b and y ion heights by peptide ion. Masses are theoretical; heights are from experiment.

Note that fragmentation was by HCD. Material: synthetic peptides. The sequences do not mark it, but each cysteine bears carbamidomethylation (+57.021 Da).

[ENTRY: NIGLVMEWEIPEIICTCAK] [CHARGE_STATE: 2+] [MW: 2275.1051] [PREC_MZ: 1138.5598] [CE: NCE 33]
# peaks
1091.522 100 "y9"
285.156 32 "b3"
228.134 29 "b2"
639.259 25 "y5"
398.240 23 "b4"
1204.606 22 "y10"
752.343 18 "y6"
1333.649 14 "y11"
1519.728 14 "y12"
497.308 11 "b5"
479.228 9 "y4"
865.427 8 "y7"
1072.513 7 "b9"
378.181 5 "y3"
757.391 5 "b7"
628.349 2 "b6"
994.470 2 "y8"
1185.597 2 "b10"
1648.771 2 "y13"
1779.811 2 "y14"
147.113 1 "y1"
END

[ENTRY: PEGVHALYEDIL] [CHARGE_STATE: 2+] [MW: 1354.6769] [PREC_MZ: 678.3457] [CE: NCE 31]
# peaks
556.256 100 "b10++"
1111.505 58 "b10"
704.373 19 "b7"
591.289 15 "b6"
132.102 10 "y1"
520.251 10 "b5"
498.743 9 "b9++"
245.186 8 "y2"
867.436 8 "b8"
352.690 7 "b7++"
434.222 7 "b8++"
996.479 7 "b9"
1224.589 6 "b11"
227.103 5 "b2"
296.148 3 "b6++"
383.193 3 "b4"
284.124 2 "b3"
612.798 2 "b11++"
END

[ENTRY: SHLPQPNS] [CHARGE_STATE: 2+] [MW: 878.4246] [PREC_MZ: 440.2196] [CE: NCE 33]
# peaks
338.182 100 "b3"
225.098 56 "b2"
563.294 34 "b5"
317.146 27 "y3"
220.093 7 "y2"
106.050 4 "y1"
282.150 4 "b5++"
435.235 4 "b4"
218.121 2 "b4++"
END

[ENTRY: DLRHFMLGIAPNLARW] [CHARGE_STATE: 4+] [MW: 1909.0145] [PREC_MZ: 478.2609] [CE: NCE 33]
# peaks
485.750 100 "b8++"
432.235 38 "y3"
545.319 26 "y4"
542.292 25 "b9++"
659.362 22 "y5"
378.711 21 "y6++"
577.811 21 "b10++"
970.493 21 "b8"
400.697 15 "b6++"
335.177 13 "b5++"
457.239 13 "b7++"
361.198 10 "y2"
756.415 9 "y6"
669.347 6 "b5"
800.387 6 "b6"
205.097 5 "y1"
522.278 5 "b4"
913.471 3 "b7"
1154.614 3 "b10"
273.163 2 "y4++"
385.219 2 "b3"
683.358 2 "b12++"
1083.577 2 "b9"
414.230 1 "y7++"
END

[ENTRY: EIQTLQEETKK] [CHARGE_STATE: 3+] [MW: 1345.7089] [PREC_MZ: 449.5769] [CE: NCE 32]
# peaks
762.399 100 "y6"
634.341 97 "y5"
147.113 56 "y1"
376.255 51 "y3"
488.769 49 "y8++"
438.245 44 "y7++"
505.298 37 "y4"
875.483 35 "y7"
275.208 29 "y2"
381.703 22 "y6++"
976.531 12 "y8"
371.193 10 "b3"
472.240 10 "b4"
552.798 10 "y9++"
243.134 9 "b2"
188.631 3 "y3++"
317.674 3 "y5++"
253.153 1 "y4++"
END

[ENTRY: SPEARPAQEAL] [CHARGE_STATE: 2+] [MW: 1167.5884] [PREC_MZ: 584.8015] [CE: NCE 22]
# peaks
519.254 100 "b10++"
483.736 44 "b9++"
541.273 24 "b5"
203.139 11 "y2"
628.330 11 "y6"
966.464 10 "b9"
837.421 8 "b8"
132.102 5 "y1"
1037.501 5 "b10"
185.092 4 "b2"
314.135 4 "b3"
332.182 4 "y3"
419.214 4 "b8++"
855.468 4 "y8"
984.511 4 "y9"
709.363 3 "b7"
784.431 3 "y7"
385.172 2 "b4"
460.240 2 "y4"
492.759 2 "y9++"
END

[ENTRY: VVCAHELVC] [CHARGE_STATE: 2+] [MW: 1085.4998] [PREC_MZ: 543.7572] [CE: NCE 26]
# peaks
179.048 100 "y1"
908.466 69 "b8"
809.397 63 "b7"
888.370 52 "y7"
278.117 21 "y2"
199.144 20 "b2"
696.313 16 "b6"
391.201 8 "y3"
494.223 7 "y8++"
987.439 7 "y8"
657.302 5 "y5"
728.340 5 "y6"
567.271 3 "b5"
359.175 2 "b3"
405.202 2 "b7++"
444.689 2 "y7++"
454.737 2 "b8++"
END

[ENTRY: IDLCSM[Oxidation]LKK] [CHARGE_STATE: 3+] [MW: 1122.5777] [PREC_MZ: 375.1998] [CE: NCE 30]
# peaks
782.390 100 "y6"
622.359 64 "y5"
147.113 54 "y1"
391.699 51 "y6++"
229.118 50 "b2"
448.241 28 "y7++"
275.208 27 "y2"
505.754 24 "y8++"
388.292 15 "y3"
535.327 12 "y4"
311.683 2 "y5++"
END

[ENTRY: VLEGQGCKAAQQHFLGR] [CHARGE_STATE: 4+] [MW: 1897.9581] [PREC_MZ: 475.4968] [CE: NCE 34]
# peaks
492.293 100 "y4"
629.352 75 "y5"
686.849 68 "y12++"
519.928 57 "y14+++"
779.389 53 "y14++"
562.943 52 "y15+++"
345.224 45 "y3"
514.275 39 "y9++"
757.410 34 "y6"
578.323 33 "y10++"
315.180 31 "y5++"
213.160 30 "b2"
175.119 29 "y1"
1027.543 28 "y9"
956.506 24 "y8"
232.140 22 "y2"
885.469 20 "y7"
600.637 19 "y16+++"
658.338 16 "y11++"
478.757 15 "y8++"
458.235 14 "y12+++"
843.910 14 "y15++"
443.238 8 "y7++"
379.209 4 "y6++"
439.228 4 "y11+++"
500.921 3 "y13+++"
750.878 3 "y13++"
1155.638 3 "y10"
END